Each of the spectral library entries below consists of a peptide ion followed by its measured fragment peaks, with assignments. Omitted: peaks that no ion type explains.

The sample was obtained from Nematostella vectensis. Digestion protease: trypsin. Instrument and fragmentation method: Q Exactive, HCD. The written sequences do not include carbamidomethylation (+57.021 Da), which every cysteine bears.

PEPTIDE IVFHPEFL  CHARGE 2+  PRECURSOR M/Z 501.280
70.07 14 P immonium
72.08 12 V immonium
84.05 3 E-H2O immonium
86.10 100 L/I immonium
110.07 8 H immonium
120.08 24 F immonium
132.10 10 y_1
185.17 25 a_2
199.11 3 int. PE-CO
213.16 7 b_2
227.10 9 int. PE
235.12 1 int. HP
257.14 2 int. FH-CO
279.17 6 y_2
285.14 7 int. FH
374.17 6 int. PEF
384.20 5 int. VFH
469.29 1 a_4
487.25 1 y_4-H2O
497.29 5 b_4
505.27 13 y_4
511.23 3 int. FHPE
624.32 1 y_5-H2O
723.38 4 b_6
789.39 3 y_6
870.45 1 b_7
888.46 4 y_7
P(correct): 0.95

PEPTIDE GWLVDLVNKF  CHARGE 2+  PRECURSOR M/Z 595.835
84.08 4 K-NH3 immonium
86.10 100 L/I immonium
88.04 3 D immonium
120.08 40 F immonium
159.09 12 W immonium
166.09 3 y_1
185.17 5 int. LV-CO
201.12 2 int. DL-CO
213.16 4 int. LV
216.11 25 a_2
229.12 3 int. DL
243.15 12 int. NK
244.11 83 b_2
294.18 3 y_2
328.19 5 int. LVD
357.19 15 b_3
408.22 11 y_3
441.27 2 int. LVDL
442.23 4 int. DLVN
507.29 5 y_4
620.38 3 y_5
735.41 16 y_6
834.48 17 y_7
947.55 4 y_8
P(correct): 0.99

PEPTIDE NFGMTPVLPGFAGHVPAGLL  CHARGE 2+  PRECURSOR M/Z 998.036
169.13 32 int. PV-CO
197.13 41 int. PV
205.10 6 int. FG
226.12 12 int. PAG
233.10 9 int. MT
234.12 45 a_2
245.09 7 b_2-NH3
262.12 89 b_2
280.17 5 int. TPV-H2O
290.12 21 int. GMT
298.18 21 int. TPV
302.12 6 b_3-NH3
310.21 14 int. PVL
319.14 100 b_3
339.20 17 int. PAGL
365.19 6 int. AGHV
422.19 7 a_4
437.19 5 int. FGMT
450.18 22 b_4
470.30 42 y_5
523.24 6 a_5
533.22 18 b_5-H2O
534.21 19 b_5-NH3
551.23 29 b_5
567.27 24 int. PGFAGH
569.37 8 y_6
730.33 6 b_7-NH3
763.45 10 y_8
842.42 8 b_8-H2O
843.42 18 b_8-NH3
860.43 7 b_8
1135.63 99 y_12
1248.72 16 y_13
1444.84 77 y_15
1525.78 6 b_15
1545.87 16 y_16
P(correct): 0.99

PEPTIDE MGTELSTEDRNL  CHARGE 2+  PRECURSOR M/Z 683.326
102.06 8 E immonium
104.05 52 M immonium
189.07 17 b_2
270.11 19 int. GTE-H2O
272.11 19 b_3-H2O
288.12 14 int. GTE
290.12 27 b_3
365.19 6 y_6-H2O²⁺
401.15 15 b_4-H2O
401.20 5 int. GTEL
402.25 11 y_3
419.16 18 b_4
514.23 6 b_5-H2O
517.28 15 y_4
580.78 6 y_10-NH3²⁺
646.31 8 y_5
747.36 32 y_6
817.38 5 y_7-NH3
834.40 100 y_7
947.49 47 y_8
1120.51 22 b_10
P(correct): 0.99